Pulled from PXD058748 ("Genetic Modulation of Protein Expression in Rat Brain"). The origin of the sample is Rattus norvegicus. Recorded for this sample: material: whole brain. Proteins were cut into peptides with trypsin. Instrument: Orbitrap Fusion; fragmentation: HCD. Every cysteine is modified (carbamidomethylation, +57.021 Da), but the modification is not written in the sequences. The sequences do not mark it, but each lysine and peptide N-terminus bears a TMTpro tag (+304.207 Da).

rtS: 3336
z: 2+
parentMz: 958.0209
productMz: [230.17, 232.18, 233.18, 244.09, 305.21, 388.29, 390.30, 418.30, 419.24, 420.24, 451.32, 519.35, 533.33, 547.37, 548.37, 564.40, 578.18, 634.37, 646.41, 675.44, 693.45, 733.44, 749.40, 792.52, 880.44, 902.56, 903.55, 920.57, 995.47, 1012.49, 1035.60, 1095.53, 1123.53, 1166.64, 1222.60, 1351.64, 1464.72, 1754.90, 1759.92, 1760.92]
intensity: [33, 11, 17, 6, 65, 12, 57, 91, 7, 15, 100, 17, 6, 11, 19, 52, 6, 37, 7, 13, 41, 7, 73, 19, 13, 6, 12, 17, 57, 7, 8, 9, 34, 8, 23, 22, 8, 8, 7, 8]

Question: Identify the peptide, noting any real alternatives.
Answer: ITDDMDQVELK
Estimated probability: 99%

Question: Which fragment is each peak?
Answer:
244.09	internal DQ
305.21	tag ion
390.30	a1
418.30	b1
451.32	y1
519.35	b2
564.40	y2
634.37	b3
675.44	y3-H2O
693.45	y3
749.40	b4
792.52	y4
880.44	b5
902.56	y5-H2O
903.55	y5-NH3
920.57	y5
995.47	b6
1035.60	y6
1095.53	a7
1123.53	b7
1166.64	y7
1222.60	b8
1351.64	b9
1464.72	b10

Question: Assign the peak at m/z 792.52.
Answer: The ion y4 gives the peak at m/z 792.52; it corresponds to the last 4 residues (VELK), charge 1+.

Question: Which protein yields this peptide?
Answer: DnaJ (Hsp40) homolog, subfamily A, member 4 (Dnaja4, Q4QR73), residues 513 to 523.